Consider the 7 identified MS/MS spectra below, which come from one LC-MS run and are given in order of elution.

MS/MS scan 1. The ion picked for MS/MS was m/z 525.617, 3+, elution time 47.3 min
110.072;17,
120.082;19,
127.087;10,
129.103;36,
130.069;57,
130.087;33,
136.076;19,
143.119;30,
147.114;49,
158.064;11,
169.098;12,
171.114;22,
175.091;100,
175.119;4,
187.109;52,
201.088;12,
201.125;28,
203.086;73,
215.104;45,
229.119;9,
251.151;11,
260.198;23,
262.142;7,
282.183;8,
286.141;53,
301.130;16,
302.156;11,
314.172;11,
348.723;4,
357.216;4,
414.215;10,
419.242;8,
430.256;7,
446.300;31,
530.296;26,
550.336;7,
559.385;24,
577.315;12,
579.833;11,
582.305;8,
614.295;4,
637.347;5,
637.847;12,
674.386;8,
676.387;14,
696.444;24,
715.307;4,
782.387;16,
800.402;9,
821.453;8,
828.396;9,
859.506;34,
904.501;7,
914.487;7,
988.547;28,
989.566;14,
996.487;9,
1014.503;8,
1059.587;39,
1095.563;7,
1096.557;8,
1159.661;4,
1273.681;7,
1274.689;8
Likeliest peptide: MAVDVAEYHLSVIK
Reliability: high, 99%
Modified residues: none | From protein: Synaptotagmin-12 (SYT12, Q8IV01)
Fragment assignments:
175.091 a(2)
203.086 b(2)
286.141 AVD internal
187.109 SV internal
147.114 y(1)
215.104 VD internal
1059.587 y(9)
129.103 y(1)-18
859.506 y(7)
130.087 y(1)-17
446.300 y(4)
143.119 AV-28 internal
988.547 y(8)
201.125 LS internal
530.296 y(9)^2+
696.444 y(6)
559.385 y(5)
260.198 y(2)
171.114 AV internal
136.076 imm Y
110.072 imm H
301.130 YH internal
169.098 SV-18 internal
201.088 AE internal
251.151 HL internal
579.833 y(10)^2+
314.172 VDV internal
302.156 b(3)
414.215 YHL internal
1274.689 y(11) isotope
1273.681 y(11)
430.256 y(7)^2+
637.347 y(11)^2+
348.723 y(6)^2+

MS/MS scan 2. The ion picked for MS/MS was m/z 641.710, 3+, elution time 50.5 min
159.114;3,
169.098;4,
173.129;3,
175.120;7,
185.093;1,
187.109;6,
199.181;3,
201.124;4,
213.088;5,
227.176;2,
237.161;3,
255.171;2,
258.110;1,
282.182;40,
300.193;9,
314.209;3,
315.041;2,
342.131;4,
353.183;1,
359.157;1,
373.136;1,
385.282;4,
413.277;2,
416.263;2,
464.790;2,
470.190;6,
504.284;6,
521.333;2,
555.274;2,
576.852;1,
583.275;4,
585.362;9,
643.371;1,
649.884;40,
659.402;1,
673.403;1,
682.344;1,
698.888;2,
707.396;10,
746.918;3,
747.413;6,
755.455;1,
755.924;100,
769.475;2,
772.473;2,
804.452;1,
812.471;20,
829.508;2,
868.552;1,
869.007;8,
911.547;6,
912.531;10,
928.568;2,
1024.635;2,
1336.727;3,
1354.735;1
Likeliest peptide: VSLLPDEQIVGISRIQR
Reliability: high, 99%
Modified residues: none | From protein: Synaptotagmin-12 (SYT12, Q8IV01)
Fragment assignments:
755.924 y(13)^2+
282.182 b(3)-18
649.884 y(11)^2+
812.471 y(14)^2+
912.531 y(16)^2+
707.396 y(12)^2+
585.362 y(10)^2+
300.193 b(3)
869.007 y(15)^2+
175.120 y(1)
911.547 y(8)-17
470.190 PDEQ internal
187.109 b(2)
747.413 y(13)-17^2+
213.088 PD internal
342.131 PDE internal
201.124 SL internal
385.282 a(4)
583.275 PDEQI internal
169.098 b(2)-18
199.181 LL-28 internal
159.114 a(2)
314.209 SLL internal
746.918 y(13)-18^2+
173.129 SL-28 internal
829.508 y(7)
1024.635 y(9)-17
521.333 y(9)^2+
227.176 LL internal
464.790 y(8)^2+
416.263 y(3)
928.568 y(8)
413.277 b(4)
698.888 y(12)-17^2+
185.093 PD-28 internal
373.136 DEQ internal
576.852 y(10)-17^2+
258.110 EQ internal
682.344 PDEQIV internal
755.455 y(6)-17
659.402 y(5)

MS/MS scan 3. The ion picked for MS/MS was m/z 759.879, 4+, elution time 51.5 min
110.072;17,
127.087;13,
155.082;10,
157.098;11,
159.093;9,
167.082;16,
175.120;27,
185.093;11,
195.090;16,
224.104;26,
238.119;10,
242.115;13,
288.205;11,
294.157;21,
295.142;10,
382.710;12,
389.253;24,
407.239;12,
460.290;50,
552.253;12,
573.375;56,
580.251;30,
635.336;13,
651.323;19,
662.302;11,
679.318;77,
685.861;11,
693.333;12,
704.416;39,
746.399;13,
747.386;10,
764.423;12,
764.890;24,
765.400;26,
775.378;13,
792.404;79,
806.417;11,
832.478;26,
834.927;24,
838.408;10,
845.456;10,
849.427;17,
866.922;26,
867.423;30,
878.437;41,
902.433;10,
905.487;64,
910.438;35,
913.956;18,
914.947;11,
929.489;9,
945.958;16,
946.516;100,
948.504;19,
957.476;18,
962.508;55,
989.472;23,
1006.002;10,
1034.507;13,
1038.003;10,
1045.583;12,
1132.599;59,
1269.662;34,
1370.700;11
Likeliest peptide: GDNVGHVIIGPSASGM[Oxidation]GTTHWNQMLATLR
Reliability: high, 99%
Modified residues: oxidation on M16 | From protein: Synaptotagmin-12 (SYT12, Q8IV01)
Fragment assignments:
946.516 y(8)
792.404 b(8)
679.318 b(7)
905.487 b(9)
1132.599 y(9)
573.375 y(5)
962.508 b(10)
460.290 y(4)
878.437 y(16)-64^2+
704.416 y(6)
910.438 y(16)^2+
1269.662 y(10)
867.423 y(15)^2+ isotope
580.251 b(6)
175.120 y(1)
224.104 GPS-18 internal
832.478 y(7)
866.922 y(15)^2+
389.253 y(3)
834.927 y(15)-64^2+
764.890 y(13)^2+
989.472 y(18)^2+
294.157 VGH internal
651.323 a(7)
957.476 y(18)-64^2+
913.956 y(17)-64^2+
110.072 imm H
167.082 PS-18 internal
945.958 y(17)^2+
195.090 GH internal
127.087 GP-28 internal
242.115 GPS internal
775.378 b(8)-17
635.336 y(10)^2+
552.253 a(6)
407.239 GHVI internal
685.861 y(11)^2+
185.093 PS internal
157.098 VG internal
1370.700 y(11)
288.205 y(2)
155.082 GP internal
838.408 y(14)^2+
1038.003 y(19)^2+
1006.002 y(19)-64^2+
159.093 imm W
929.489 y(8)-17

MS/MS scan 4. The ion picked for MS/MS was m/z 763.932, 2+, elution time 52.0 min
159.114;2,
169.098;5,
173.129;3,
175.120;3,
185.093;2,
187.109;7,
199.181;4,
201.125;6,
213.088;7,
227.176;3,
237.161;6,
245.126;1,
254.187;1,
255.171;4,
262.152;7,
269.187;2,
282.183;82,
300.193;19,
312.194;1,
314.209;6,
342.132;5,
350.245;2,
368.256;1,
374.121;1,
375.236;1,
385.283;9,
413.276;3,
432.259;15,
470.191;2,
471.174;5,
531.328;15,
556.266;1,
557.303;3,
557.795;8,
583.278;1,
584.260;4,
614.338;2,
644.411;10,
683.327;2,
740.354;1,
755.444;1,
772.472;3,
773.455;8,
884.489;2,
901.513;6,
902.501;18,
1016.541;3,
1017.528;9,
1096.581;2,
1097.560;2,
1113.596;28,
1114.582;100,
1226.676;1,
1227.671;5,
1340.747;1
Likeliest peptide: VSLLPDEQ[Deamidated]IVGISR
Reliability: high, 99%
Modified residues: deamidation on Q8 | From protein: Synaptotagmin-12 (SYT12, Q8IV01)
Fragment assignments:
1114.582 y(10)
282.183 b(3)-18
300.193 b(3)
902.501 y(8)
531.328 y(5)
432.259 y(4)
644.411 y(6)
1017.528 y(9)
385.283 a(4)
557.795 y(10)^2+
773.455 y(7)
262.152 y(2)
213.088 PD internal
187.109 b(2)
314.209 SLL internal
201.125 SL internal
342.132 PDE internal
471.174 PDEQ[Deamidated] internal
1227.671 y(11)
169.098 b(2)-18
199.181 LL-28 internal
584.260 PDEQ[Deamidated]I internal
227.176 LL internal
173.129 SL-28 internal
175.120 y(1)
413.276 b(4)
614.338 y(11)^2+
159.114 a(2)
884.489 y(8)-18
185.093 PD-28 internal
1097.560 y(10)-17
683.327 PDEQ[Deamidated]IV internal
755.444 y(7)-18
375.236 y(3)
1340.747 y(12)
245.126 y(2)-17
374.121 DEQ[Deamidated] internal

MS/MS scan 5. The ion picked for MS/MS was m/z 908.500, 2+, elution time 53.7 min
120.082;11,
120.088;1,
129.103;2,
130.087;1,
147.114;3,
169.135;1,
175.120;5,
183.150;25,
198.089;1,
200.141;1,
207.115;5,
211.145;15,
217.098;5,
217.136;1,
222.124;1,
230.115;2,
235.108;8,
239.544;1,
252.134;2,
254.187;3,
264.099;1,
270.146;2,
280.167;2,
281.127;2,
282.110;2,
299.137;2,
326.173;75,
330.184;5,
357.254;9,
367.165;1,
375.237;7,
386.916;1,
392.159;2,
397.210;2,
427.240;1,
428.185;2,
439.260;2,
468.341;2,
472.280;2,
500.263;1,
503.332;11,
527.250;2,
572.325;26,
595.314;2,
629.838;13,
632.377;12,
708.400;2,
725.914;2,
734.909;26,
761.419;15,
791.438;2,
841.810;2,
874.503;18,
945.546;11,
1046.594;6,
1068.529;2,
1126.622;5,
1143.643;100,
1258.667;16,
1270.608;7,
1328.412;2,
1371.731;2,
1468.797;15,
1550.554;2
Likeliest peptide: FSIPLDPTALEEKSLR
Reliability: high, 99%
Modified residues: none | From protein: Synaptotagmin-12 (SYT12, Q8IV01)
Fragment assignments:
1143.643 y(10)
326.173 PLD internal
572.325 y(10)^2+
734.909 y(13)^2+
183.150 IP-28 internal
874.503 y(7)
1258.667 y(11)
761.419 y(6)
1468.797 y(13)
211.145 IP internal
629.838 y(11)^2+
632.377 y(5)
120.082 imm F
503.332 y(4)
945.546 y(8)
235.108 b(2)
375.237 y(3)
1046.594 y(9)
217.098 b(2)-18
330.184 b(3)-18
207.115 a(2)
1126.622 y(10)-17
175.120 y(1)
439.260 IPLD internal
252.134 PTA-18 internal
595.314 PLDPTA internal
270.146 PTA internal
427.240 b(4)-18

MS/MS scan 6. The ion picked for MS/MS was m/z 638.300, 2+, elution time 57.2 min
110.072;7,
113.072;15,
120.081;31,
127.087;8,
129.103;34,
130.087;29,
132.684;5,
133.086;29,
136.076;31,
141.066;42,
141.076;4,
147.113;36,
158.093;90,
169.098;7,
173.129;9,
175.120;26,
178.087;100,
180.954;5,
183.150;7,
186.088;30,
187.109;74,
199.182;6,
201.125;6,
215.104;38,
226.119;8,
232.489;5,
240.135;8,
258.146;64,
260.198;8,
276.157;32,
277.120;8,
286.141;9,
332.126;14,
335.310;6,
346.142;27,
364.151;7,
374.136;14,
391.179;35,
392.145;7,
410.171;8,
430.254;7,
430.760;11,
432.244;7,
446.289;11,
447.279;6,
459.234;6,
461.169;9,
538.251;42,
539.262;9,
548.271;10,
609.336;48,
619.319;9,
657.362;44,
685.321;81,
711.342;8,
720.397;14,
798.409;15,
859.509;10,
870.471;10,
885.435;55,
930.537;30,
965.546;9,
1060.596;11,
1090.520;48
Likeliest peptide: [Acetyl]-NAYSIFFDEK
Reliability: high, 99%
Modified residues: acetylation on the N-terminus | From protein: Synaptotagmin-12 (SYT12, Q8IV01)
Fragment assignments:
685.321 y(5)
258.146 y(2)-18
885.435 y(7)
538.251 y(4)
147.113 y(1)
391.179 y(3)
129.103 y(1)-18
276.157 y(2)
120.081 imm F
136.076 imm Y
130.087 y(1)-17
798.409 y(6)
374.136 b(3)-17
461.169 b(4)-17
410.171 FFD internal
392.145 FDE internal

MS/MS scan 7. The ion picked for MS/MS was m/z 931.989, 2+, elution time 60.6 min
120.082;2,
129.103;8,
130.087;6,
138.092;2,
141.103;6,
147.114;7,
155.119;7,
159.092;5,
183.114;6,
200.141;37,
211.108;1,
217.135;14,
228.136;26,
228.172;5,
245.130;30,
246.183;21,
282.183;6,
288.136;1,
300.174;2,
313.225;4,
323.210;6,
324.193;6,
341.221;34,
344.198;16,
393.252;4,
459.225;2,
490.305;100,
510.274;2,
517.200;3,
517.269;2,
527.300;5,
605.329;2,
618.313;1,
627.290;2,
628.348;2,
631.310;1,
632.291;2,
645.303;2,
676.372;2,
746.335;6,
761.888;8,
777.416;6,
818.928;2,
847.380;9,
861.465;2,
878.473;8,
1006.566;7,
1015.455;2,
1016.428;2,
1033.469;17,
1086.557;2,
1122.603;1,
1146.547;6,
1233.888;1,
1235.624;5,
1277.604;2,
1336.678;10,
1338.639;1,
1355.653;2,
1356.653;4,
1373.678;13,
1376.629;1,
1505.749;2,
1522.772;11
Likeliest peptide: NLIWTNDKTTADPFVK
Reliability: high, 99%
Modified residues: none | From protein: Synaptotagmin-12 (SYT12, Q8IV01)
Fragment assignments:
490.305 y(4)
200.141 a(2)
341.221 b(3)
245.130 PF internal
228.136 b(2)
246.183 y(2)
344.198 PFV internal
217.135 PF-28 internal
1373.678 b(12)
1522.772 y(13)
1336.678 y(12)
129.103 y(1)-18
761.888 y(13)^2+
878.473 y(8)
147.114 y(1)
1006.566 y(9)
323.210 b(3)-18
130.087 y(1)-17
777.416 y(7)
324.193 b(3)-17
1235.624 y(11)
527.300 b(4)
159.092 imm W
228.172 y(2)-18
1356.653 b(12)-17
393.252 y(3)
313.225 a(3)
300.174 IW internal
1086.557 b(9)
605.329 y(5)
628.348 b(5)
1355.653 b(12)-18
1505.749 y(13)-17
676.372 y(6)
510.274 b(4)-17
459.225 TNDK internal
120.082 imm F
211.108 b(2)-17
288.136 WT internal
618.313 y(11)^2+

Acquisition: Organism(s): Homo sapiens. Cleaved with trypsin. The data were collected using HCD fragmentation.